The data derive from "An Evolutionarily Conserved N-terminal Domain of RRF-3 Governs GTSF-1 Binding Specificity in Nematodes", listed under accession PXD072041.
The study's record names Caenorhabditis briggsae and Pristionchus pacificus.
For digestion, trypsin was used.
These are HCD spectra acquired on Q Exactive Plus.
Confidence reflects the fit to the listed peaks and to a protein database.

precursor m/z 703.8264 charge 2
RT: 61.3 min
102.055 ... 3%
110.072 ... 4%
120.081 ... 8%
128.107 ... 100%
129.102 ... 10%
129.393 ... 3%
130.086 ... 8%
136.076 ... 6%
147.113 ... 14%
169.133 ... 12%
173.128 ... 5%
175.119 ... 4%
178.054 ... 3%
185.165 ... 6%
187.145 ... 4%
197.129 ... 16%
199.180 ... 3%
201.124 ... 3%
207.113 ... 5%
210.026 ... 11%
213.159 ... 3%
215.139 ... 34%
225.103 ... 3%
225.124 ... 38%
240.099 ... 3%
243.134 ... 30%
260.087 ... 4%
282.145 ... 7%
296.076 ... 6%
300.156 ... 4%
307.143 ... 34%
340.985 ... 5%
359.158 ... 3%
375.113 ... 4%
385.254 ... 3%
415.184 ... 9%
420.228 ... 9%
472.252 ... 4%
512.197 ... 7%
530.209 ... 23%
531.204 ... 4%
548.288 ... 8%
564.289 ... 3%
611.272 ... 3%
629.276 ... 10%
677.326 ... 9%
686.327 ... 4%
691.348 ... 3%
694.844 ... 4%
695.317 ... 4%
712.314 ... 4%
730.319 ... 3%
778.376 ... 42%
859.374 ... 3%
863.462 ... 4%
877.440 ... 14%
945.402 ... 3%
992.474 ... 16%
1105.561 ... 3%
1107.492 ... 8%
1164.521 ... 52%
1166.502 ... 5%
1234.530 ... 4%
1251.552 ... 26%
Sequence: [Acetyl]-LSGDDVTEQIC[Carbamidomethyl]K
Certainty: moderate, 80%
Next best: something unlisted (very weak, 20%)
Precursor neutral mass: 1405.638 Da
Ions assigned: 147.113 (y1), 307.143 (y2), 420.228 (y3), 548.288 (y4), 677.326 (y5), 778.376 (y6), 877.440 (y7), 992.474 (y8), 1107.492 (y9), 1164.521 (y10), 1251.552 (y11), 243.134 (b2), 300.156 (b3), 415.184 (b4), 530.209 (b5), 629.276 (b6), 730.319 (b7), 859.374 (b8), 129.102 (y1-H2O), 130.086 (y1-NH3), 1234.530 (y11-NH3), 225.124 (b2-H2O), 282.145 (b3-H2O), 512.197 (b5-H2O), 611.272 (b6-H2O), 712.314 (b7-H2O), 128.107 (a1), 215.139 (a2), 695.317 (precursor-NH3 2+), 173.128 (internal VT-CO), 201.124 (internal VT), 260.087 (internal SGD), 359.158 (internal TEQ), 375.113 (internal SGDD), 102.055 (Imm-E)